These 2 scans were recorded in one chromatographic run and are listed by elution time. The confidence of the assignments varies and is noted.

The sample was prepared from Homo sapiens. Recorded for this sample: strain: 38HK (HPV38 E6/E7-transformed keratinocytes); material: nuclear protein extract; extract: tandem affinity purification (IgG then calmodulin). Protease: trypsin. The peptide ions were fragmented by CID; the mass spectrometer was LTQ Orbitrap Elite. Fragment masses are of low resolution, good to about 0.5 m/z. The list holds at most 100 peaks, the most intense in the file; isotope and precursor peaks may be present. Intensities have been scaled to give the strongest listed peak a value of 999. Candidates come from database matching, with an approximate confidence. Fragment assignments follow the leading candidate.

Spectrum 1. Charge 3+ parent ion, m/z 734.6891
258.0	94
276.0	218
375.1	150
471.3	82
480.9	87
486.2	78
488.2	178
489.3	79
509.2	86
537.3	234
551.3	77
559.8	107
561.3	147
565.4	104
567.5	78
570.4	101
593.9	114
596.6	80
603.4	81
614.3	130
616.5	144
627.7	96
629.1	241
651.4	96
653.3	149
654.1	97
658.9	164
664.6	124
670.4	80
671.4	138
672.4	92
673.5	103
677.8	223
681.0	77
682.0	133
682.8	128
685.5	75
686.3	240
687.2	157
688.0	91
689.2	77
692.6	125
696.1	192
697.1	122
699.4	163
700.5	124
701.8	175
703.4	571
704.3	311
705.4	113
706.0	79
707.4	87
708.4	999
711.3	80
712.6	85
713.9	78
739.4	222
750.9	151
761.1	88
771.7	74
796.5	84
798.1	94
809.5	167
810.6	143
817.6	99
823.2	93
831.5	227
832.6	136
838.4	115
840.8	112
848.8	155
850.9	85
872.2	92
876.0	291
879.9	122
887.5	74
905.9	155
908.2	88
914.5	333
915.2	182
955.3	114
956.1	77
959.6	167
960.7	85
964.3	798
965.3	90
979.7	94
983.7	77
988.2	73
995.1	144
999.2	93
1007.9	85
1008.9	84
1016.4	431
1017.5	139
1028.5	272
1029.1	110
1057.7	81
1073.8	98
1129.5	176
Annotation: y2 276.0, y3 375.1, y4 488.2, y4 iso1 489.3, y9(2+) 537.3, b9(2+) 565.4, y10(2+) 593.9, y5 616.5, y6-H2O 685.5, b11(2+) or y6-NH3 686.3, y6 703.4, y6 iso1 704.3, y12-H2O(2+) 713.9, y7 831.5, y7 iso1 832.6, b7 887.5, b15(2+) 914.5, y8 or y16(2+) 959.6, b16(2+) 964.3, b8 or y17(2+) 1016.4, b17(2+) 1028.5, b9 1129.5
Likeliest peptide: [+43.0058]-QLDDKDEEINQQSQLVEK
Match confidence: 75%
Measured neutral mass: 2201.045 Da

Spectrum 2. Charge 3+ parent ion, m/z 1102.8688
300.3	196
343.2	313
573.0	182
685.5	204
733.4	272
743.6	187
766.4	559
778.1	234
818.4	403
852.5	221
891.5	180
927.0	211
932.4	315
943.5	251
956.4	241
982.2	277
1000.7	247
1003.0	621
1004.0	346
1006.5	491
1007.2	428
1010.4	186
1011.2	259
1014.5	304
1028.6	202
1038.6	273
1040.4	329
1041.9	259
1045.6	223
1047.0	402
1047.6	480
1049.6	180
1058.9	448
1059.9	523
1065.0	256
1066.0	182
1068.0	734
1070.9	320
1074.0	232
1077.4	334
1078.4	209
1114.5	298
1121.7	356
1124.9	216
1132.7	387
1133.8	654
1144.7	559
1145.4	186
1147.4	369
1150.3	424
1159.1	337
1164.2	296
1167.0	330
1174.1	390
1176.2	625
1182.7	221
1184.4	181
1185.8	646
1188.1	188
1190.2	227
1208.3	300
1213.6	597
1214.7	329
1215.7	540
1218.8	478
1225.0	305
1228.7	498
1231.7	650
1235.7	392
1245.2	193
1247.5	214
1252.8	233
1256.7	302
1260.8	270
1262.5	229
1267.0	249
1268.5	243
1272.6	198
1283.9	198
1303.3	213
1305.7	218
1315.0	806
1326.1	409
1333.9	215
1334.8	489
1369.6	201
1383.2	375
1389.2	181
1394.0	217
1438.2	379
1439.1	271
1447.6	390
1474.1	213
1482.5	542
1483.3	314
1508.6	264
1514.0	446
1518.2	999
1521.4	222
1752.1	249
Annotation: y3 343.2, y12(2+) 573.0, y7 685.5, y15(2+) 778.1, b7 852.5, y21(2+) 1047.0, y11 1047.6, b20-H2O(2+) 1121.7, y12 1144.7, b22(2+) 1247.5, b27-H2O(2+) 1438.2, b27(2+) 1447.6, b28(2+) 1482.5, b29(2+) 1518.2
Likeliest peptide: [+43.0058]-SYPQGYLYQAPGSLALYSC[+57.0215]PAYGASALAAPR
Match confidence: 40%
Measured neutral mass: 3305.585 Da